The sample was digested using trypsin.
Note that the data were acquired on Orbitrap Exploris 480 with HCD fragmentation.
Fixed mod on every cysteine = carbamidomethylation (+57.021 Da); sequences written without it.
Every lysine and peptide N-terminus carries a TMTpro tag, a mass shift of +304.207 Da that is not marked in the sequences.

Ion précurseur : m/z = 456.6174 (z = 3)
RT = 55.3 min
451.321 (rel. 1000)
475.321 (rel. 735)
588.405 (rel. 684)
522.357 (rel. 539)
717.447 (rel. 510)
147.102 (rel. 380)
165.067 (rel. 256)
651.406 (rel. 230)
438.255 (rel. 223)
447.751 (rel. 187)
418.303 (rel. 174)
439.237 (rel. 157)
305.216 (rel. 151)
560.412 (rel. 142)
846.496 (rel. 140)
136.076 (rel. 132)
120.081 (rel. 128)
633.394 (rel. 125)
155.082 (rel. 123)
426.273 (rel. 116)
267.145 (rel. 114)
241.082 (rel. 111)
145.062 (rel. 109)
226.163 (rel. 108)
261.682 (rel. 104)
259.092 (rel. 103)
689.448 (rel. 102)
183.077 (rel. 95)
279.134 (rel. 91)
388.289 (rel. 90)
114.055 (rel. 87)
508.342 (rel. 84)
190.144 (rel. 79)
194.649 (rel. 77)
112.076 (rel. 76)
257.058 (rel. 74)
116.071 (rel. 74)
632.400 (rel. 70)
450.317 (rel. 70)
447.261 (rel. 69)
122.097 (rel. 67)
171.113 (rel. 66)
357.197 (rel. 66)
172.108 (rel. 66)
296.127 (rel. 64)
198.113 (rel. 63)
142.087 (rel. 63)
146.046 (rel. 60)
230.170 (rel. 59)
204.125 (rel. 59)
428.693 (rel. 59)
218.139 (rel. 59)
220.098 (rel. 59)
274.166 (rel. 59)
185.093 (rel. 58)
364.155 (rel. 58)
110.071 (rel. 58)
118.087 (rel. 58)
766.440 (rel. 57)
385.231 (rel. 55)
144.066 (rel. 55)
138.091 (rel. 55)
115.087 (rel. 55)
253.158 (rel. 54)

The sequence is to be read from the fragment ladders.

For precursor m/z 456.6174 and charge 3+: neutral mass 1366.830 Da.

y ions: C-terminus first, starting mass water plus a proton (19.018):
y1 451.321: +432.303 = K(+304.21)
y2 522.357: +71.036 = A
y3 651.406: +129.049 = E
The last y ion falls 716.43 short of MH+, which corresponds to an unread stretch

The b series is read from the N-terminus and starts from a proton (1.007):
b1 418.303: +417.296 = L/I with the terminal +304.21
b2 475.321: +57.018 = G
b3 588.405: +113.084 = L/I
b4 717.447: +129.042 = E
b5 846.496: +129.049 = E
From the final b ion to the whole peptide (MH+ minus water): 503.33 = a gap, perhaps A + K(+304.21)

The matched peptide reads LGLEEAK and has a calculated mass of 1366.832 Da. The mass differences alone cannot distinguish L from I.

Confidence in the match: 99%
Labelled peaks: [(451.321, "y1"), (475.321, "b2"), (588.405, "b3"), (522.357, "y2"), (717.447, "b4"), (651.406, "y3"), (438.255, "y5-H2O++"), (418.303, "b1"), (305.216, "cleaved tag"), (560.412, "a3"), (846.496, "b5"), (633.394, "y3-H2O"), (241.082, "int(EE-H2O)"), (226.163, "y1++"), (261.682, "y2++"), (259.092, "int(EE)"), (689.448, "a4"), (447.261, "y5++"), (171.113, "int(GL)")]